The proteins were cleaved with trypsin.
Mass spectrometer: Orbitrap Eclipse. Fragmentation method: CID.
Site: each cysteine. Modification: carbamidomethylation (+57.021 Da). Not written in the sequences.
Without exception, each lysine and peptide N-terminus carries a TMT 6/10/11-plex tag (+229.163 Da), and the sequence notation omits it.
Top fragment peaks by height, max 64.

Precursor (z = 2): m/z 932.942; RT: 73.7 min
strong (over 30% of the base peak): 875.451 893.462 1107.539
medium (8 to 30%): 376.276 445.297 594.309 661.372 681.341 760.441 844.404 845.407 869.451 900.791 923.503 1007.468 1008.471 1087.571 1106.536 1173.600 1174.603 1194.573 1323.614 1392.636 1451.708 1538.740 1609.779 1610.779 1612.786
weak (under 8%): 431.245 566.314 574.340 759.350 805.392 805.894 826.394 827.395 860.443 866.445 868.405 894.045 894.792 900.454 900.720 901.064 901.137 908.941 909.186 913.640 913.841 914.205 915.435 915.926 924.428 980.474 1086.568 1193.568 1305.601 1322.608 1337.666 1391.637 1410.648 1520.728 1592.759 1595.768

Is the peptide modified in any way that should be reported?
Yes. Modification list: phosphorylation on S10.

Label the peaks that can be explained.
y4-H3PO4 (661.372) | b7 (1106.536) | b6 (1007.468) | y6-H3PO4 (923.503) | b5 13C (845.407) | b5 (844.404) | y5-H3PO4 (760.441) | b4 (681.341) | y1 (376.276) | y2-H3PO4 (445.297) | b3 (594.309) | y8-H3PO4 (1173.600) | y3-H3PO4 (574.340) | a3 (566.314) | y7-H3PO4 (1086.568) | b10-H3PO4 (1391.637) | b2 (431.245) | y4 (759.350) | b8 (1193.568) | b9 (1322.608) | precursor-NH3^2 (924.428) | b5-H2O 13C (827.395) | b5-H2O (826.394)

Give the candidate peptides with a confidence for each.
SNYSYYVSES(+79.97)K (99%)

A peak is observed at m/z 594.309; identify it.
The ion b3 gives the peak at m/z 594.309; it corresponds to the first 3 residues (SNY), charge 1+.